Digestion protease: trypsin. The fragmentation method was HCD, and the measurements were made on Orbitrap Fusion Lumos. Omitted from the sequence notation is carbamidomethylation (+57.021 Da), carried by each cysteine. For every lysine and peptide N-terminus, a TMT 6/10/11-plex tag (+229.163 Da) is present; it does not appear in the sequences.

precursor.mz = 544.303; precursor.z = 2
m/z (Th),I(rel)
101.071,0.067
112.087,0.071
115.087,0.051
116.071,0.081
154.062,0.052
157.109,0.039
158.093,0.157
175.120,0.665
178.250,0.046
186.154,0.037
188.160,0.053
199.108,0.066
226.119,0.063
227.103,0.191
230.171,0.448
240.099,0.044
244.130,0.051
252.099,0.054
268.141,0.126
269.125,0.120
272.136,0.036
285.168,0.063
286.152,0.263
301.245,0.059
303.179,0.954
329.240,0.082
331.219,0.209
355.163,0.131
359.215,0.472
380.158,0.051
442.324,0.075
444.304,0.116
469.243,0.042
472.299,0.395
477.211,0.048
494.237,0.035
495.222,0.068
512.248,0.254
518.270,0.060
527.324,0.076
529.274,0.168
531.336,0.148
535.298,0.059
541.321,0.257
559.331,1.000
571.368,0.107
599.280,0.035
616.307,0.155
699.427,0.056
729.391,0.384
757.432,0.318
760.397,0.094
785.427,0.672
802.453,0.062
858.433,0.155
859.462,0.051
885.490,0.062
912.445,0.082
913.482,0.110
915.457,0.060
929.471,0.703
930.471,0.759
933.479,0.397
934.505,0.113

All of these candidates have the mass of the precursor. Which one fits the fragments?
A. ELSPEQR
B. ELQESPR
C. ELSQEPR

A

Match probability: 95%
Explained peaks: 101.07 [imm Q], 112.09 [imm R-NH3], 157.11 [y1-H2O], 158.09 [y1-NH3], 175.12 [y1], 199.11 [int PE-CO], 227.10 [int PE], 230.17 [tag ion], 285.17 [y2-H2O], 286.15 [y2-NH3], 303.18 [y2], 331.22 [a1], 355.16 [int PEQ], 359.22 [b1], 444.30 [a2], 472.30 [b2], 512.25 [y4-NH3], 529.27 [y4], 531.34 [a3], 535.30 [prec-H2O(2+)], 541.32 [b3-H2O], 559.33 [b3], 599.28 [y5-NH3], 616.31 [y5], 729.39 [y6], 757.43 [a5], 785.43 [b5], 885.49 [a6], 913.48 [b6]